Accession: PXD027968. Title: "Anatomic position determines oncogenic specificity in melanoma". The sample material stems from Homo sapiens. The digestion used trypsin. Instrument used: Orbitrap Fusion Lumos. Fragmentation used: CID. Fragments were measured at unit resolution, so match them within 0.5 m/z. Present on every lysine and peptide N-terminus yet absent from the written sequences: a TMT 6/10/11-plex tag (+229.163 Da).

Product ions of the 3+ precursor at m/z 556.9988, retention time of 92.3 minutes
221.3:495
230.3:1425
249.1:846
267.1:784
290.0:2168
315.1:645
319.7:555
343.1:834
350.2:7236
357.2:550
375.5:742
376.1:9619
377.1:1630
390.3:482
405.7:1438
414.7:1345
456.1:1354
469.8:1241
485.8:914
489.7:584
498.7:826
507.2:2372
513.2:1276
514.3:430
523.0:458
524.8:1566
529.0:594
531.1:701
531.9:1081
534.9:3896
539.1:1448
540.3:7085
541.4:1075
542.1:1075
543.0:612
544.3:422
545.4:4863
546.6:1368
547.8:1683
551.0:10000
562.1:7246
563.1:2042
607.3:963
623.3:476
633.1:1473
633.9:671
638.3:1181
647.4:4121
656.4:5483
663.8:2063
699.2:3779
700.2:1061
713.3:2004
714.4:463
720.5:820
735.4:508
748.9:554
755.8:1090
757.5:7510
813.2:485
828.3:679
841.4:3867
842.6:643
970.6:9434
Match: LLTVGQEHWK (very high)
Modified residues: only the fixed ones | Elemental formula: C72[13C]8H127N17[15N]2O19 | Precursor error: -1.1 ppm | Matched intensity: 66% | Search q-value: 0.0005 | Protein match: Sorting nexin-9 (SNX9, Q9Y5X1) | Species: Homo sapiens | Precursor neutral mass: 1667.975 Da | Termini: one end was not made by the enzyme | Order taken from the database: T3-V4
Assignments:
- 551.0: parent-H2O+++
- 376.1: y1
- 970.6: b7
- 562.1: y2
- 350.2: y3++
- 656.4: b4
- 545.4: b8-H2O++
- 647.4: b9++
- 841.4: b6
- 699.2: y3
- 507.2: y6++
- 663.8: y9++
- 563.1: y2 13C
- 713.3: b5
- 547.8: y7-H2O++
- 377.1: y1 13C
- 456.1: b2
- 414.7: y4++
- 469.8: y5-H2O++
- 638.3: b4-H2O or b9-H2O++
- 700.2: y3 13C
- 607.3: y8++
- 485.8: b7++
- 343.1: b1
- 828.3: y4
- 315.1: a1
- 842.6: b6 13C
- 357.2: b5++
- 714.4: b5 13C
- 544.3: y2-H2O